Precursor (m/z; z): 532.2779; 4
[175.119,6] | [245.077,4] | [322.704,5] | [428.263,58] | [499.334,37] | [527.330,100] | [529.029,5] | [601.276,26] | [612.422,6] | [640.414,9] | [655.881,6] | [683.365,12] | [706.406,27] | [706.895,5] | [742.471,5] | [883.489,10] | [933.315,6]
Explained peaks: y6 (683.365), y8 +SL (883.489), b4 (428.263), b5 +V (527.330), b6 +I (640.414), a5 (499.334), a6 (612.422), ED internal (245.077)
Best hit: RSLAVIEDAC[Carbamidomethyl]QSLGSTYKK
Estimated confidence: 0.90
Could also be: none in contention
Formula: C90H152N26O31S
Calculated monoisotopic mass: 2125.0838 Da
Error: -0.6 ppm
Cleavages seen: 5 of 18
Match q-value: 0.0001
Protein match: Putative PLP-dependent glutamine-scyllo-inositol transaminase (NVIE_023850, A0A060HT36)
Taxon: Nitrososphaera viennensis
Precursor neutral mass: 2125.082 Da

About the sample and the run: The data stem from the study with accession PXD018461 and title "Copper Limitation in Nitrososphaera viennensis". organism=Nitrososphaera viennensis EN76. The protease here was trypsin. The spectra were recorded on Q Exactive Plus. Fragments with a clear isotope pattern were recalculated as singly charged ions.